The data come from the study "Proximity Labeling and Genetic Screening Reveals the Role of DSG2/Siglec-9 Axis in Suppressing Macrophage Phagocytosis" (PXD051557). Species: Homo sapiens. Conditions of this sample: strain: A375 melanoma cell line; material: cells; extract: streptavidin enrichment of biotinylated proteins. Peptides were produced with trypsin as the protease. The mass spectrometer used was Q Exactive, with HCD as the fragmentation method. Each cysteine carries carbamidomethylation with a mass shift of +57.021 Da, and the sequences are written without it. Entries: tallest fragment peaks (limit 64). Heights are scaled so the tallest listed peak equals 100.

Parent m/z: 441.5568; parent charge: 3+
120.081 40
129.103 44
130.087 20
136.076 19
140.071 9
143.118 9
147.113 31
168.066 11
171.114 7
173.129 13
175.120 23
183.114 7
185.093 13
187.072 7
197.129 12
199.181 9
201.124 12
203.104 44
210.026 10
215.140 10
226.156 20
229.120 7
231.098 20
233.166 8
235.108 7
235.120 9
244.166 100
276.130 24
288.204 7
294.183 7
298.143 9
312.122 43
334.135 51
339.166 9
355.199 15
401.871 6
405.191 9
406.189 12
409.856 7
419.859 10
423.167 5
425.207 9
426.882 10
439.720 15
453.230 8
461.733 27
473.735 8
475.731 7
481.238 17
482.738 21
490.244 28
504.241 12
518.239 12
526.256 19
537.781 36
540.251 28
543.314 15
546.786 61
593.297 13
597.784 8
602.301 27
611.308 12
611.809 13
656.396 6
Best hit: TELGLDLGLEPK with a calcium ion in place of two protons (+37.947 Da) (unlocalised)
Match probability: 90%
Close rivals: none found
Species: Homo sapiens
Ions assigned:
120.081 40 = ?
129.103 44 = y1-H2O
130.087 20 = y1-NH3
136.076 19 = ?
140.071 9 = ?
143.118 9 = LG-CO internal
147.113 31 = y1
168.066 11 = ?
171.114 7 = LG internal
173.129 13 = ?
175.120 23 = ?
183.114 7 = ?
185.093 13 = ?
187.072 7 = ?
197.129 12 = ?
199.181 9 = ?
201.124 12 = ?
203.104 44 = a2
210.026 10 = ?
215.140 10 = ?
226.156 20 = y2-H2O
229.120 7 = ?
231.098 20 = b2
233.166 8 = ?
235.108 7 = ?
235.120 9 = ?
244.166 100 = y2
276.130 24 = ?
288.204 7 = ?
294.183 7 = ?
298.143 9 = ?
312.122 43 = ?
334.135 51 = ?
339.166 9 = ?
355.199 15 = y3-H2O
401.871 6 = ?
405.191 9 = y7^2+
406.189 12 = ?
409.856 7 = ?
419.859 10 = ?
423.167 5 = ?
425.207 9 = ?
426.882 10 = ?
439.720 15 = ?
453.230 8 = ?
461.733 27 = y8^2+
473.735 8 = ?
475.731 7 = ?
481.238 17 = y9-H2O^2+
482.738 21 = ?
490.244 28 = y9^2+
504.241 12 = ?
518.239 12 = ?
526.256 19 = ?
537.781 36 = y10-H2O^2+
540.251 28 = ?
543.314 15 = y5
546.786 61 = y10^2+
593.297 13 = ?
597.784 8 = ?
602.301 27 = y11-H2O^2+
611.308 12 = y11^2+
611.809 13 = y11^2+ M+1
656.396 6 = y6